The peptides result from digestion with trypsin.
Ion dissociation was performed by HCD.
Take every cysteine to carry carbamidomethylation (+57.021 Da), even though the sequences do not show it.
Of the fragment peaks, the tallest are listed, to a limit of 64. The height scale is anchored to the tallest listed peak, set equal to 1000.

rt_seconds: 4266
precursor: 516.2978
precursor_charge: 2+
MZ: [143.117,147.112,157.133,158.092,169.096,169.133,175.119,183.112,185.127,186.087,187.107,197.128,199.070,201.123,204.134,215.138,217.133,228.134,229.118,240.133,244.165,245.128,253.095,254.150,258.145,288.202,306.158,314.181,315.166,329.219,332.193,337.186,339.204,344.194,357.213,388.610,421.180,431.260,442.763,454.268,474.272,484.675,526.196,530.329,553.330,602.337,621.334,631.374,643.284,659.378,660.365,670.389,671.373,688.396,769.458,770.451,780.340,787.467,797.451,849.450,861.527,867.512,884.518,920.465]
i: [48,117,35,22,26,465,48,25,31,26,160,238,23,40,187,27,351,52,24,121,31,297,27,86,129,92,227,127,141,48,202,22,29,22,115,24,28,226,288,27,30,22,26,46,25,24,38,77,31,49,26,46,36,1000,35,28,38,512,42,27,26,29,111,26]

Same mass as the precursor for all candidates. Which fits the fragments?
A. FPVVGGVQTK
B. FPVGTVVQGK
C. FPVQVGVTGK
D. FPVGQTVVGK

B = FPVGTVVQGK. How many b and y ions does each candidate match? 7 for A, 12 for B, 8 for C and 9 for D.

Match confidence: high
Explained peaks: 147.112 y1 | 158.092 int. QG-CO | 169.133 int. PV-CO | 183.112 int. TV-H2O | 186.087 int. QG | 187.107 y2-NH3 | 197.128 int. PV | 201.123 int. TV | 204.134 y2 | 217.133 a2 | 228.134 int. VQ | 240.133 int. VGT-H2O | 245.128 b2 | 254.150 int. PVG | 258.145 int. VGT | 314.181 y3-H2O | 315.166 y3-NH3 | 332.193 y3 | 344.194 b3 | 357.213 int. VGTV | 431.260 y4 | 442.763 y9++ | 454.268 int. PVGTV | 530.329 y5 | 553.330 int. PVGTVV | 631.374 y6 | 670.389 y7-H2O | 671.373 y7-NH3 | 688.396 y7 | 769.458 y8-H2O | 787.467 y8 | 884.518 y9